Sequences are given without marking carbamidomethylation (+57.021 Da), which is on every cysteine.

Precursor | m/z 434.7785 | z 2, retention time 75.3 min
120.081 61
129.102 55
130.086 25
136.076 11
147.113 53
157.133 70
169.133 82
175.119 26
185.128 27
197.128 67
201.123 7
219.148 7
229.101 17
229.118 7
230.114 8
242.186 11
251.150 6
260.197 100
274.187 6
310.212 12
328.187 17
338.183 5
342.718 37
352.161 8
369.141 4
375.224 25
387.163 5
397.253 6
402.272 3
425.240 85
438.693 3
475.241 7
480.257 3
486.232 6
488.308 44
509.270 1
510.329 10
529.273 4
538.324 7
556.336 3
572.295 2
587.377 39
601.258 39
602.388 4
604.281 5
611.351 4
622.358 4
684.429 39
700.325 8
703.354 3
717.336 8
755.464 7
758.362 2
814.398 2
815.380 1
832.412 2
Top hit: LAPVIDLK
Certainty: 0.99
Elemental formula: C41H73N9O11
Precursor mass error: -0.6 ppm
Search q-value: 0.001
Measured neutral mass: 867.542 Da
Order not fixed by the main ion series: none
What each peak is:
120.081 61 n/a
129.102 55 y(1)-H2O+
130.086 25 y(1)-NH3+
136.076 11 n/a
147.113 53 y(1)+
157.133 70 a(2)+
169.133 82 internal-PV-CO
175.119 26 n/a
185.128 27 b(2)+
197.128 67 internal-PV
201.123 7 internal-ID-CO
219.148 7 n/a
229.101 17 n/a
229.118 7 internal-ID
230.114 8 n/a
242.186 11 y(2)-H2O+
251.150 6 n/a
260.197 100 y(2)+
274.187 6 n/a
310.212 12 internal-PVI
328.187 17 internal-VID
338.183 5 n/a
342.718 37 y(6)++
352.161 8 n/a
369.141 4 n/a
375.224 25 y(3)+
387.163 5 n/a
397.253 6 n/a
402.272 3 n/a
425.240 85 internal-PVID
438.693 3 n/a
475.241 7 n/a
480.257 3 n/a
486.232 6 n/a
488.308 44 y(4)+
509.270 1 n/a
510.329 10 n/a
529.273 4 n/a
538.324 7 internal-PVIDL
556.336 3 n/a
572.295 2 n/a
587.377 39 y(5)+
601.258 39 n/a
602.388 4 n/a
604.281 5 n/a
611.351 4 n/a
622.358 4 n/a
684.429 39 y(6)+
700.325 8 n/a
703.354 3 n/a
717.336 8 n/a
755.464 7 y(7)+
758.362 2 n/a
814.398 2 n/a
815.380 1 n/a
832.412 2 n/a

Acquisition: Species in the dataset: Homo sapiens and Mus musculus. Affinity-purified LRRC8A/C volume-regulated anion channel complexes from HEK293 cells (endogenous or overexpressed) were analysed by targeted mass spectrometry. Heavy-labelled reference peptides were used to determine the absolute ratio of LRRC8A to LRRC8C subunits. Digest: trypsin. Instrument | Orbitrap Exploris 480.